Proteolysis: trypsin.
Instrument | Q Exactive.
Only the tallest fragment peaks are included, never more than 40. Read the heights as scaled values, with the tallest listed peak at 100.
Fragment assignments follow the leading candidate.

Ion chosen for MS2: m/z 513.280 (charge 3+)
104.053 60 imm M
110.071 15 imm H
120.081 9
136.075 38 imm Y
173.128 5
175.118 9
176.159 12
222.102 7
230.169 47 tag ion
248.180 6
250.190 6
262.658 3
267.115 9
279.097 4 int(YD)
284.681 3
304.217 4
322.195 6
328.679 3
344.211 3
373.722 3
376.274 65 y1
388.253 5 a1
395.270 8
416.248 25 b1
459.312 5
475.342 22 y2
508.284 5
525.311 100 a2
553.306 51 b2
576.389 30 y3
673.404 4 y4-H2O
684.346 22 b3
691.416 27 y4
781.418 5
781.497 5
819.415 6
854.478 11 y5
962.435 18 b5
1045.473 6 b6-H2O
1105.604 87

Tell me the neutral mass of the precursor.
It comes to 1536.818 Da, via (m/z − 1.00728) × 3.

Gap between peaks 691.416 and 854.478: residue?
The two peaks differ by 163.062; this matches tyrosine (Y), residue mass 163.063.

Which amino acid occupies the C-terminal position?
Lysine (K)

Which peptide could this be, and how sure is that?
1. [TMT6plex]-WHMYDTVK[TMT6plex] [0.99]

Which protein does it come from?
succinate dehydrogenase (NEMVEDRAFT_v1g113343, A7SCJ3), residues 95 to 102.

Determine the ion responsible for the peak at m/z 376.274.
Assignment for m/z 376.274: y1, i.e. the last residue (K), charge 1+.

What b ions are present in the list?
b1, b2, b3 and b5.

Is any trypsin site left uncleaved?
No missed cleavages.